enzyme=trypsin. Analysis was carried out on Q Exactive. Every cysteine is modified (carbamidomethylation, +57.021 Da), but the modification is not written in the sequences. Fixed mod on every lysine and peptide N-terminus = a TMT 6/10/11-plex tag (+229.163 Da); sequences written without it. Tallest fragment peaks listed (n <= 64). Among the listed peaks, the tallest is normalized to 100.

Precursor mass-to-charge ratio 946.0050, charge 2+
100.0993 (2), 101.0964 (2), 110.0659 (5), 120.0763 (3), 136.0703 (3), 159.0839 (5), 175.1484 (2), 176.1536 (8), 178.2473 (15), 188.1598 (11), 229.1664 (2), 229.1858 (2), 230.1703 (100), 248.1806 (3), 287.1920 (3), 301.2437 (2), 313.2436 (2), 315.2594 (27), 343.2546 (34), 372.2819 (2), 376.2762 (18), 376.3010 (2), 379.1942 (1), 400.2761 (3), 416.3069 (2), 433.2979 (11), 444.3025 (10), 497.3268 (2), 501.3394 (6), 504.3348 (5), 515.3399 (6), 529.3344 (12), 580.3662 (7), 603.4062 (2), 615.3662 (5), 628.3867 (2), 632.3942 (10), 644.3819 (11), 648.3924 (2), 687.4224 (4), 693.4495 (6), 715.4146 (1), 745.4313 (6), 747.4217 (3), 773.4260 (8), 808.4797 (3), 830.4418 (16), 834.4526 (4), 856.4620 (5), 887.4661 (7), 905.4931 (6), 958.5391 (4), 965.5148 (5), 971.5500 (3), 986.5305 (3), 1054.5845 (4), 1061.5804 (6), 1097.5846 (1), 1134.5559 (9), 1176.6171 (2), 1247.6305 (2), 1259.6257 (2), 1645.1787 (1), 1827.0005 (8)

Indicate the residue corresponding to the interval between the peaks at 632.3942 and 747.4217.
With a residue mass of 115.0269, aspartate (D) matches the gap of 115.0275.

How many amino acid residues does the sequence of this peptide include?
Peptide length = 12 residues.

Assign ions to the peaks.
{"376.2762": "y1 +K", "504.3348": "y2 +Q", "632.3942": "y3 +Q", "747.4217": "y4 +D", "834.4526": "y5 +S", "905.4931": "y6 +A", "1061.5804": "y8 +GV", "1176.6171": "y9 +D", "343.2546": "b1 +L", "529.3344": "b2 +W", "715.4146": "b3 +W", "830.4418": "b4 +D", "887.4661": "b5 +G", "986.5305": "b6 +V", "1259.6257": "b9 +ASD", "615.3662": "y3-17", "315.2594": "a1", "501.3394": "a2", "687.4224": "a3", "958.5391": "a6", "230.1703": "cleaved tag"}

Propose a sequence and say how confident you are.
LWWDGVASDQQK (very high, 99%)

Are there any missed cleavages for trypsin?
None were missed.

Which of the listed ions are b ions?
b1, b2, b3, b4, b5, b6 and b9.

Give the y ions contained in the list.
y1, y2, y3, y4, y5, y6, y8 and y9.